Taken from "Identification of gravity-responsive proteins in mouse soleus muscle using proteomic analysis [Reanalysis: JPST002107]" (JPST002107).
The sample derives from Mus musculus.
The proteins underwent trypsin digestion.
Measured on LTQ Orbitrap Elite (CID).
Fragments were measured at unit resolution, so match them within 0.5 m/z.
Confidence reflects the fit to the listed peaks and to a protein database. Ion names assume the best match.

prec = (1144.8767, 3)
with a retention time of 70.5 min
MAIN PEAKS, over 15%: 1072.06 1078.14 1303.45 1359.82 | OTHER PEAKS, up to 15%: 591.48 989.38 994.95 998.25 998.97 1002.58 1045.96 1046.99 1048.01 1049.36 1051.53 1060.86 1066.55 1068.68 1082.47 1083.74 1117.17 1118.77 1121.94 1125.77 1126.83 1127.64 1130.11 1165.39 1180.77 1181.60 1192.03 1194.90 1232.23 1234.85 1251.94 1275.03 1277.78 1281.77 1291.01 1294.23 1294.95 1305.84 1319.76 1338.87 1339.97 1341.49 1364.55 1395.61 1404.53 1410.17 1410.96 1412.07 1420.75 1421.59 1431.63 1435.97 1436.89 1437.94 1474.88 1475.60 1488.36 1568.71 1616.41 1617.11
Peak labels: y9 = 1068.68 | y10 = 1181.60 | y17 2+ = 994.95 | y23 2+ = 1303.45 | y25 2+ = 1410.96 | y26 2+ = 1474.88 | y29 3+ = 1078.14
Sequence: SLPSVETLGC[Carbamidomethyl]TSVIC[Carbamidomethyl]SDK[Carboxymethyl]TGTLTTNQMSVC[Carbamidomethyl]K
Confidence in the match: 0.65